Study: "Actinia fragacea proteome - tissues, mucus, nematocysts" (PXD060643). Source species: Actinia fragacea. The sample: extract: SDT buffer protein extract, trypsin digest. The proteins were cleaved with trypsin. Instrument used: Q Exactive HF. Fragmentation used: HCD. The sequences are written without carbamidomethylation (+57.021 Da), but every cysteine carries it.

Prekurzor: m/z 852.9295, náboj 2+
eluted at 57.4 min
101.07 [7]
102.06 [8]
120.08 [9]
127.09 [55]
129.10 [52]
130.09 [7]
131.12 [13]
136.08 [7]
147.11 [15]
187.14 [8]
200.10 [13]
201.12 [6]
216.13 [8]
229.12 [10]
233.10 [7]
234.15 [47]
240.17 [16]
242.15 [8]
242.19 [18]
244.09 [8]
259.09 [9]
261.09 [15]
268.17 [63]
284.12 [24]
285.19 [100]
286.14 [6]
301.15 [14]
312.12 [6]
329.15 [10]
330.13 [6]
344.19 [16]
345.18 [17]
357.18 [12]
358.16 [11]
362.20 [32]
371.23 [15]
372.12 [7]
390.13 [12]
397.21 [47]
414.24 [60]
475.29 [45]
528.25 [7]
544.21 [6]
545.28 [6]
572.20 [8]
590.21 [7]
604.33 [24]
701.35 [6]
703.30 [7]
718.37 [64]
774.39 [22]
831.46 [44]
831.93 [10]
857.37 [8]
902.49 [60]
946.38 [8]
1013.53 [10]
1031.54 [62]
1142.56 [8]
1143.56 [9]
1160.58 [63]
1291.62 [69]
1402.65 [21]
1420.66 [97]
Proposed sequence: [+43.0058]-IKEMEEALNELQSK - 85%
Molecular formula: C71H121N19O27S; Theoretical neutral mass: 1703.8400 Da; Error: +2.6 ppm; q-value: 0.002; From protein: Major antigen-like (LOC116302485, A0A6P8ILG1); Position in protein: 2108-2121; Measured neutral mass: 1703.844 Da; Order not shown by the fragments: I1-K2
Annotated peaks: 285.19 b2, 1420.66 y12, 1291.62 y11, 718.37 y6, 1160.58 y10, 268.17 b2-NH3, 1031.54 y9, 414.24 b3, 902.49 y8, 129.10 a1, 397.21 b3-NH3, 234.15 y2, 475.29 y4, 831.46 y7, 362.20 y3, 604.33 y5, 1402.65 y12-H2O, 345.18 y3-NH3, 344.19 y3-H2O, 147.11 y1, 261.09 int(EM), 390.13 int(EME), 357.18 int(LNE), 1013.53 y9-H2O, 259.09 int(EE), 1143.56 y10-H2O iso1, 1142.56 y10-H2O, 242.15 int(LQ), 216.13 y2-H2O, 244.09 int(NE), 857.37 b7-NH3, 102.06 imm(E), 101.07 imm(Q), 233.10 int(EM-CO), 372.12 int(EME-H2O), 130.09 y1-NH3, 528.25 b4-NH3, 312.12 int(EEA-H2O), 701.35 y6-NH3, 545.28 b4, 330.13 int(EEA)